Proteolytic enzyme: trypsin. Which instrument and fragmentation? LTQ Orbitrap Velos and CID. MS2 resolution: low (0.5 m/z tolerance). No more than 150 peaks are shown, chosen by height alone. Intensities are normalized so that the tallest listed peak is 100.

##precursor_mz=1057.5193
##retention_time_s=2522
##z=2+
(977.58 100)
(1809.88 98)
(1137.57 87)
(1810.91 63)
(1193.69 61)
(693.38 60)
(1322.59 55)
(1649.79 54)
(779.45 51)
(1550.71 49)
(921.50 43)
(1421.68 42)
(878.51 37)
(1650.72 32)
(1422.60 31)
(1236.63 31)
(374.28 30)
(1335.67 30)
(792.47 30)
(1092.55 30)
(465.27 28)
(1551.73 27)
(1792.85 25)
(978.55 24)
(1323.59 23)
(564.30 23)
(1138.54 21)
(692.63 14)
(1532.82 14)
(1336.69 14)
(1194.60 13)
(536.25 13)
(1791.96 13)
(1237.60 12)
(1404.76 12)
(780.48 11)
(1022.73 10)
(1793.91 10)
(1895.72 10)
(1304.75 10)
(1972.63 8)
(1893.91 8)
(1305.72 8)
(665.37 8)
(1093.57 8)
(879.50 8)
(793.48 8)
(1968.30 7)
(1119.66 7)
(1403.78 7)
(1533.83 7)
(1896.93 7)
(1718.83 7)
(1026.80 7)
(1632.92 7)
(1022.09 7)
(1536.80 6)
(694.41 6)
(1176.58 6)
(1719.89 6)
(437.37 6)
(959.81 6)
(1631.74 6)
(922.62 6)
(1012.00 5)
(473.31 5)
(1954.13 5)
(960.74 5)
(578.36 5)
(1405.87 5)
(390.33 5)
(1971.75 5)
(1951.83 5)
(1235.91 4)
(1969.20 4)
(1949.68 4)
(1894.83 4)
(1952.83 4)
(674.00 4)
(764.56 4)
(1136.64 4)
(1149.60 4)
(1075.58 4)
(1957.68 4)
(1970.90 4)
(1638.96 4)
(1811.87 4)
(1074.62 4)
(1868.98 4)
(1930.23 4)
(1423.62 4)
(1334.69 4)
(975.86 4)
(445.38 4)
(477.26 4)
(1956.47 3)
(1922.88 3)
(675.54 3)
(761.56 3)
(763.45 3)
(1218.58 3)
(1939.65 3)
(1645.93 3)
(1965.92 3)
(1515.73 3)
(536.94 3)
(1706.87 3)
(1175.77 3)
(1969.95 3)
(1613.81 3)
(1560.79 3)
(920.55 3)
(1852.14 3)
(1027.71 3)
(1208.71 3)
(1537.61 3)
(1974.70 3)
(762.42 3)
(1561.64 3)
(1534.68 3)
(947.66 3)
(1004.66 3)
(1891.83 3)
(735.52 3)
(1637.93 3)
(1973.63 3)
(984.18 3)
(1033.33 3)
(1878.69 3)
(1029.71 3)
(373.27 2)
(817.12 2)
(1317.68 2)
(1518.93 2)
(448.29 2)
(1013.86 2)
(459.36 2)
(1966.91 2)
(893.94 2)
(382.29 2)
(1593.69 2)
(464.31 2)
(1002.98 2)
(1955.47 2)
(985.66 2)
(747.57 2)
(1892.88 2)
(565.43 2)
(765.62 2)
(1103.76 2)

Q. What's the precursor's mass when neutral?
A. Evaluating 2 × (m/z − 1.00728) gives 2113.024 Da.

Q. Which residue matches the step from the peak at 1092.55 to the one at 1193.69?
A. Gap: 101.14 | Match: threonine (T) | Residue mass: 101.05

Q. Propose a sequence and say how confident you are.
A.
- (itraq8)-C(cam)VEVETDVVSNTSGSAR, probability 0.99

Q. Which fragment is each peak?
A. 977.58 (y10), 1137.57 (b7), 1193.69 (y12), 693.38 (b3), 1322.59 (y13), 1649.79 (y16), 779.45 (y8), 1550.71 (y15), 921.50 (b5), 1421.68 (y14), 878.51 (y9), 1650.72 (y16 iso1), 1422.60 (y14 iso1), 1236.63 (b8), 1335.67 (b9), 792.47 (b4), 1092.55 (y11), 465.27 (b1), 1551.73 (y15 iso1), 978.55 (y10 iso1), 1323.59 (y13 iso1), 564.30 (b2), 1138.54 (b7 iso1), 1532.82 (y15-H2O), 1336.69 (b9 iso1), 1194.60 (y12 iso1), 536.25 (a2), 1237.60 (b8 iso1), 1404.76 (b10-H2O), 780.48 (y8 iso1), 1022.73 (b6), 665.37 (a3), 1093.57 (y11 iso1), 879.50 (y9 iso1), 793.48 (b4 iso1), 1403.78 (y14-H2O), 1533.83 (y15-H2O iso1), 1536.80 (b11), 694.41 (b3 iso1), 1176.58 (y12-NH3), 437.37 (a1), 1631.74 (y16-H2O), 922.62 (b5 iso1), 578.36 (y6), 1405.87 (b10-H2O iso1), 1075.58 (y11-NH3), 1074.62 (y11-H2O), 1868.98 (b15), 477.26 (y5), 1922.88 (b16-NH3), 1218.58 (b8-H2O), 1706.87 (b13-H2O), 1537.61 (b11 iso1), 1637.93 (b12), 373.27 (y4-NH3), 1317.68 (b9-H2O), 565.43 (b2 iso1)

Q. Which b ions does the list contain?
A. b1, b2, b3, b4, b5, b6, b7, b8, b9, b11, b12 and b15.